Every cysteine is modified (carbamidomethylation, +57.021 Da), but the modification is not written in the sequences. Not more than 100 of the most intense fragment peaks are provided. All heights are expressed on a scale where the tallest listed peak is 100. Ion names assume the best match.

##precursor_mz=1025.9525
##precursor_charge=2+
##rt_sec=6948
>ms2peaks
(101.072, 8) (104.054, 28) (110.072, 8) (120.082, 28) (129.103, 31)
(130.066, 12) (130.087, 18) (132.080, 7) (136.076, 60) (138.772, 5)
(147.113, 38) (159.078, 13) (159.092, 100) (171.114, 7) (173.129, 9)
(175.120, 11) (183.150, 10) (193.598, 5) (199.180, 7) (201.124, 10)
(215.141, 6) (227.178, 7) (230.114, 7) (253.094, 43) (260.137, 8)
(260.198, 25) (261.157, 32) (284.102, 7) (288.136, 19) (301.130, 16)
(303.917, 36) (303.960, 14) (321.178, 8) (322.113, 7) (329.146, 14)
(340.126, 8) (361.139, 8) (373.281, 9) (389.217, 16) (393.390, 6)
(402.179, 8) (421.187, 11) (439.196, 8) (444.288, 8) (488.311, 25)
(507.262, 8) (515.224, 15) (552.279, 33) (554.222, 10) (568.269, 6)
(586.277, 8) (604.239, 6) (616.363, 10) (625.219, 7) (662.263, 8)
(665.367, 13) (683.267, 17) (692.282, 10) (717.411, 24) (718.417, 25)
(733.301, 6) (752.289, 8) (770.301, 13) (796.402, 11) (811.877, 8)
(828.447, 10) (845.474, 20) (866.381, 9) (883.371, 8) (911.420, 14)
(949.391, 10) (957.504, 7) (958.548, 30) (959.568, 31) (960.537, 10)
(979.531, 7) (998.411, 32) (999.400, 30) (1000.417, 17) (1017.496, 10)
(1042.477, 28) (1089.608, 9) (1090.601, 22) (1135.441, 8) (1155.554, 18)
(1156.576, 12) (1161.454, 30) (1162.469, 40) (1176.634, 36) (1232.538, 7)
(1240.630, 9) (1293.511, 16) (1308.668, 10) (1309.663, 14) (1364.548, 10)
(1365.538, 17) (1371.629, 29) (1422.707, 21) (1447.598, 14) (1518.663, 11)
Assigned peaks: 147.11 is y1, 261.16 is y3, 389.22 is y4, 552.28 is y5, 665.37 is y6, 796.40 is y7, 911.42 is y8, 1042.48 is y9, 1155.55 is y10, 1371.63 is y12, 1518.66 is y13, 129.10 is y1-H2O, 130.09 is y1-NH3, 329.15 is b4-H2O, 515.22 is b5-H2O, 662.26 is b6-H2O, 101.07 is imm(Q), 104.05 is imm(M), 136.08 is imm(Y), 159.09 is imm(W)
First choice: SGTTWM[Oxidation]SEIMDMIYQGGK - 0.99
Modifications: oxidation on M6 | Theoretical neutral mass: 2049.8846 Da | Error: +2.9 ppm | Intensity explained: 32% | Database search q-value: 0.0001 | Source protein: Sulfotransferase (Sult1a1, E9QNL5) | Protein positions: 52-69 | Precursor neutral mass: 2049.890 Da | Residues whose order the peaks leave open: S1-W5, S7-E8
Further peaks fit a co-eluting peptide: DHSVDESLDYMATWNMSMLQTQDIIK [z=3] - 253.09 is b2, 260.20 is y2, 340.13 is b3, 373.28 is y3, 439.20 is b4, 488.31 is y4, 554.22 is b5, 616.36 is y5, 683.27 is b6, 770.30 is b7, 845.47 is y7, 998.41 is b9, 1176.63 is y10

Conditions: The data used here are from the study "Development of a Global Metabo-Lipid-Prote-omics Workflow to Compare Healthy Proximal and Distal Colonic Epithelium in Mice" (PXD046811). Sample organism: Mus musculus. Experimental condition: genotype: wild type; health: healthy. enzyme=trypsin. Spectra were acquired by HCD fragmentation; the instrument was Q Exactive HF-X.